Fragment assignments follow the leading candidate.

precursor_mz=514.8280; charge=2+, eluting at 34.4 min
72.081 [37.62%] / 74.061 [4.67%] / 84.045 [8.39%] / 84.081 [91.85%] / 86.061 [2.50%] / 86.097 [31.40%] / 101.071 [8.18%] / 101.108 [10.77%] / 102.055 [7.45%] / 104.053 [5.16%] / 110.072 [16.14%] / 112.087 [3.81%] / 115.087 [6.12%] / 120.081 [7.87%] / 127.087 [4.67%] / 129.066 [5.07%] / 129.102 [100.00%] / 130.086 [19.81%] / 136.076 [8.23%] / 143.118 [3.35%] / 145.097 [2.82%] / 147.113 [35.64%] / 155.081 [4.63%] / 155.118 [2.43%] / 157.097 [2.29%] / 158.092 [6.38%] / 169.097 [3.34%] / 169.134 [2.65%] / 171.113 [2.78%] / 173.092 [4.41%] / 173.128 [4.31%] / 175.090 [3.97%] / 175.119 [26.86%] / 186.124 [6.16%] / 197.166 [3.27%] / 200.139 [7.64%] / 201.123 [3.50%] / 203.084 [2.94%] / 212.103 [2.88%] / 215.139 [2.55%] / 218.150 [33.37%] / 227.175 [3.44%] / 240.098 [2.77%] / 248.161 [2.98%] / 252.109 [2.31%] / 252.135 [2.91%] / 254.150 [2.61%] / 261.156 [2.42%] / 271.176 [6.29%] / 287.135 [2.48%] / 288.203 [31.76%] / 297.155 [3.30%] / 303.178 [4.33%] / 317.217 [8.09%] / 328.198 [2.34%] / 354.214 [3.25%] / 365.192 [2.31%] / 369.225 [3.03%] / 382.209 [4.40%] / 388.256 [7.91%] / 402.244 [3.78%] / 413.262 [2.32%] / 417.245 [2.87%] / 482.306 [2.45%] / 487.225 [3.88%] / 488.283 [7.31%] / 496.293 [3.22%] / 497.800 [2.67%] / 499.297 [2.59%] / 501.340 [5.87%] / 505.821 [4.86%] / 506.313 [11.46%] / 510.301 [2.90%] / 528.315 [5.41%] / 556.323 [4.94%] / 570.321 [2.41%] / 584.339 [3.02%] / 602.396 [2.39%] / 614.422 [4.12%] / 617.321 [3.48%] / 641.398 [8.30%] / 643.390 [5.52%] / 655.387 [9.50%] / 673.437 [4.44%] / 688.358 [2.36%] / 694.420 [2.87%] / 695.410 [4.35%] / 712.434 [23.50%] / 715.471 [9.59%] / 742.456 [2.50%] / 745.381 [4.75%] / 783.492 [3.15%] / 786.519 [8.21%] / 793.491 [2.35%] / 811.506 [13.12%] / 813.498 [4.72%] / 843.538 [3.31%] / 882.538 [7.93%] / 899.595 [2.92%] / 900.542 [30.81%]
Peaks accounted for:
- 72.081: Imm-V
- 74.061: Imm-T
- 84.045: Imm-Q-NH3
- 84.081: Imm-K-NH3
- 86.097: Imm-L/I
- 101.071: Imm-Q
- 101.108: a1+
- 129.102: y1-H2O+
- 130.086: y1-NH3+
- 147.113: y1+
- 169.097: b2-NH3+
- 186.124: b2+
- 200.139: y2-H2O+
- 201.123: y2-NH3+
- 218.150: y2+
- 287.135: int. GQT
- 297.155: b3-NH3+
- 317.217: y3+
- 388.256: y4+
- 413.262: y8-H2O++
- 501.340: y5+
- 505.821: precursor-H2O++
- 506.313: precursor-NH3++
- 510.301: b5-H2O+
- 528.315: b5+
- 614.422: y6+
- 641.398: b6+
- 694.420: b7-H2O+
- 695.410: b7-NH3+
- 712.434: b7+
- 715.471: y7+
- 793.491: b8-H2O+
- 811.506: b8+
- 843.538: y8+
- 882.538: b9+
- 900.542: y9+
Best candidate: KGQTLLAVAK, probability 99%
Precursor error: +2.4 ppm
Matched intensity: 64%
Backbone bonds with an ion: 9 of 9
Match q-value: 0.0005
Source protein: Leucine-rich alpha-2-glycoprotein (LRG1, P02750)
Position in protein: 336-345
Measured neutral mass: 1027.641 Da
Specificity: one end was not made by the enzyme
Stretches of unproven order: none

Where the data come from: Taxonomy: Homo sapiens. Sample conditions: material: healthy skin; clinical group: healthy volunteer. The protein sample was treated with trypsin for digestion. MS2 spectra: HCD, acquired on Q Exactive.